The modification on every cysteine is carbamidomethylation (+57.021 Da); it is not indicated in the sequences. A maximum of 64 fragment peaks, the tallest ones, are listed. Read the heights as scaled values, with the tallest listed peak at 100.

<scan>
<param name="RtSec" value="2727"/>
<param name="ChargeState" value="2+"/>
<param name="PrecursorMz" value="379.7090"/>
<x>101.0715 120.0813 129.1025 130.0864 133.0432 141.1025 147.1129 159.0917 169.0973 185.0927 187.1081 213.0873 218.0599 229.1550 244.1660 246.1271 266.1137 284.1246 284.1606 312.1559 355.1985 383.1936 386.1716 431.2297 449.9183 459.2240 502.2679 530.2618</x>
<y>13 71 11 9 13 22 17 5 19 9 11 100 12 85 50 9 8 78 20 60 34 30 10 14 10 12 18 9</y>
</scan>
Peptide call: APDVFPL
How sure: 0.90
Intensity explained: 73% | Backbone bonds with an ion: 4 of 6 | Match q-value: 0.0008 | Source protein: Immunoglobulin heavy constant mu (IGHM, H9GZQ9) | Location: 135-141 | Termini: one end was not made by the enzyme | Residues the ladder does not order: A1-P2, P6-L7
Annotated peaks: int. PD 213.0873 | y2 229.1550 | b3 284.1246 | immonium F 120.0813 | int. PDV 312.1559 | a4 355.1985 | b4 383.1936 | a2 141.1025 | b2 169.0973 | a5 502.2679 | int. PDVF 459.2240 | int. PD-CO 185.0927 | b5 530.2618 | b3-H2O 266.1137

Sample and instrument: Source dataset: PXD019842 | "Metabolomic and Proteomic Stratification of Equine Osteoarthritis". The origin of the sample is Equus caballus. Experimental condition: material: synovial fluid; extract: native (no depletion). Peptides were generated by digestion with trypsin. For these measurements the instrument was Q Exactive.